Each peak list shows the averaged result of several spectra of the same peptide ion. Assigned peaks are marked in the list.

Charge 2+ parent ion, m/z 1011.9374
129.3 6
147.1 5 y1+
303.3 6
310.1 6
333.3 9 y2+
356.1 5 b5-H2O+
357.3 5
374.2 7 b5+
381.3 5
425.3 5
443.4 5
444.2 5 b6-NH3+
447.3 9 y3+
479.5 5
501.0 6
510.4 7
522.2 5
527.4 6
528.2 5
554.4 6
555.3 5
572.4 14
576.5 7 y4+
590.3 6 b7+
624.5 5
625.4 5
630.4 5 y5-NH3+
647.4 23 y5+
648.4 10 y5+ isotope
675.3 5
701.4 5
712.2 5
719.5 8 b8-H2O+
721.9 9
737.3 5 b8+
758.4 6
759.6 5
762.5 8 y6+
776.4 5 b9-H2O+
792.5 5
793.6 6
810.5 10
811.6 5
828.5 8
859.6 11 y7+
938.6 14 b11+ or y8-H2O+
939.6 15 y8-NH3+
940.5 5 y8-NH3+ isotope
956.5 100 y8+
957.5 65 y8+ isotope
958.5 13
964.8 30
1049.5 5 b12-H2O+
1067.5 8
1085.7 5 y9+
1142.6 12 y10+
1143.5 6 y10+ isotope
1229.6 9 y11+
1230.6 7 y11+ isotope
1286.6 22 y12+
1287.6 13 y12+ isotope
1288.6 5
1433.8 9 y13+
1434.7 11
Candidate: AGSGTSEFGSGEPPDAENWK (confidence 0.99)
Modified residues: none
Formula: C86H123N23O34
Monoisotopic mass: 2021.8603 Da

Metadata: Sample source (organism): Zea mays. For these spectra the fragmentation method was HCD. Fragments were measured at unit resolution, so match them within 0.5 m/z.